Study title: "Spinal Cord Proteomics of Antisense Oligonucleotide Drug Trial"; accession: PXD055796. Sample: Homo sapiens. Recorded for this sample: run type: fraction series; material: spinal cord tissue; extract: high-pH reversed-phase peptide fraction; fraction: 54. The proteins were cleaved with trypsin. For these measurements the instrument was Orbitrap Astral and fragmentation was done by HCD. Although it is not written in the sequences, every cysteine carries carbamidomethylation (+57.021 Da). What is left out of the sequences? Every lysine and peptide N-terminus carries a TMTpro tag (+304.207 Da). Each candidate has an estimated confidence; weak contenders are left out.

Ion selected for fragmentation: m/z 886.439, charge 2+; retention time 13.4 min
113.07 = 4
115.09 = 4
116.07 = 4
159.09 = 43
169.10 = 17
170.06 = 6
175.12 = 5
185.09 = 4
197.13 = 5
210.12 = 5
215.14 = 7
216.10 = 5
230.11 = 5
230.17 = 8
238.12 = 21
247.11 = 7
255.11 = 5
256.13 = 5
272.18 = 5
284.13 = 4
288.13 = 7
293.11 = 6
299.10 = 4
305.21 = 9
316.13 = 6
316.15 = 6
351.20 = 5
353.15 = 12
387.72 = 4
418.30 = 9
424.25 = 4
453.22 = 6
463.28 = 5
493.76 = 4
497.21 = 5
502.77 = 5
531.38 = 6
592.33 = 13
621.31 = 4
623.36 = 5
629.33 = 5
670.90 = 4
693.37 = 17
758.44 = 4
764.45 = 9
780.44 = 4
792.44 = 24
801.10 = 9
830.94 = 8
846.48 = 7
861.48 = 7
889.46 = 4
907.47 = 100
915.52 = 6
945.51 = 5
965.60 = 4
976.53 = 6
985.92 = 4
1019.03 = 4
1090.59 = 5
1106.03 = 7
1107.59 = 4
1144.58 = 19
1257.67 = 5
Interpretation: SAETVDPASLWEY
Assignment confidence: almost certain
Mods: only the fixed ones; Elemental formula: C74[13C]7H119N15[15N]2O27; Theoretical neutral mass: 1770.8637 Da; Explained intensity: 57%; Cleavages seen: 6 of 12; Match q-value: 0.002; Source protein: Fascin (FSCN1, Q16658)
Assigned peaks: imm W = 159.09, PA internal = 169.10, PAS-H2O internal = 238.12, PAS internal = 256.13, WE-CO internal = 288.13, y2-H2O = 293.11, intact tag = 305.21, WE internal = 316.13, TVD internal = 316.15, b2 = 463.28, y3 = 497.21, b3 = 592.33, b4 = 693.37, a5 = 764.45, b5 = 792.44, b6-H2O = 889.46, b6 = 907.47, b9-H2O = 1144.58, b10-H2O = 1257.67